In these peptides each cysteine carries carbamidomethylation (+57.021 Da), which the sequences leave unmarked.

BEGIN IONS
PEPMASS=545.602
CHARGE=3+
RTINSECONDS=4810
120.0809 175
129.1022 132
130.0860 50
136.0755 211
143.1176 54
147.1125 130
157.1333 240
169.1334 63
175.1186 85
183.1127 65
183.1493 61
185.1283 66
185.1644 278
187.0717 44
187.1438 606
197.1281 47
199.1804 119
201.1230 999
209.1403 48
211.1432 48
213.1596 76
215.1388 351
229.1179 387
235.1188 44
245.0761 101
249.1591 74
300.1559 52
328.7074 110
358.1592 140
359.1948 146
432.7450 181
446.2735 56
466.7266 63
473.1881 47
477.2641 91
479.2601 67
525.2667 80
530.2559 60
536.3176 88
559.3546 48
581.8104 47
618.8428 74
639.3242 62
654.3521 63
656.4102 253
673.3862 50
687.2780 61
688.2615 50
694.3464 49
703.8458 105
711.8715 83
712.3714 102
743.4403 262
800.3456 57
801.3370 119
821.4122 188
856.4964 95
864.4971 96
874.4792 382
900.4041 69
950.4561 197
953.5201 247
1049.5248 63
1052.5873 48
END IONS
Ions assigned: 147.1125 = y1 +K, 359.1948 = y3 +PD, 821.4122 = y8, 950.4561 = y9 +E, 1049.5248 = y10 +V, 525.2667 = y10++, 581.8104 = y11++ +I, 639.3242 = y12++ +D, 703.8458 = y13++ +E, 229.1179 = b2 +DL, 358.1592 = b3 +E, 473.1881 = b4 +D, 129.1022 = y1-H2O, 130.0860 = y1-NH3, 466.7266 = y9-H2O++, 201.1230 = a2, 136.0755 = Y immonium
Rank 1: DLEDIVEGGGYKPDK
Chance of being right: 99%
Other contenders: none in contention
Modifications: none; Calculated mass: 1633.7835 Da; Species: Mus musculus; Stretches of unproven order: D1-L2, G8-K12, P13-D14
Looks chimeric with: TLMSPLGITR, charge 2, m/z 544.81; its peaks: 175.1186 = y1, 215.1388 = b2, 446.2735 = y4, 559.3546 = y5, 656.4102 = y6, 743.4403 = y7, 874.4792 = y8

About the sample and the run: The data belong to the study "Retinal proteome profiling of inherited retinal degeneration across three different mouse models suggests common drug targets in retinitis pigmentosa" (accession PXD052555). The sample is from Mus musculus. Conditions of this sample: material: retina; genotype: Pde6b rd10 homozygous; health: retinitis pigmentosa model; time: postnatal day 38; setting: dark rearing to postnatal day 28, then cyclic light rearing for 9 days; sex: male. Protease used: trypsin. Which instrument and fragmentation? Q Exactive and HCD.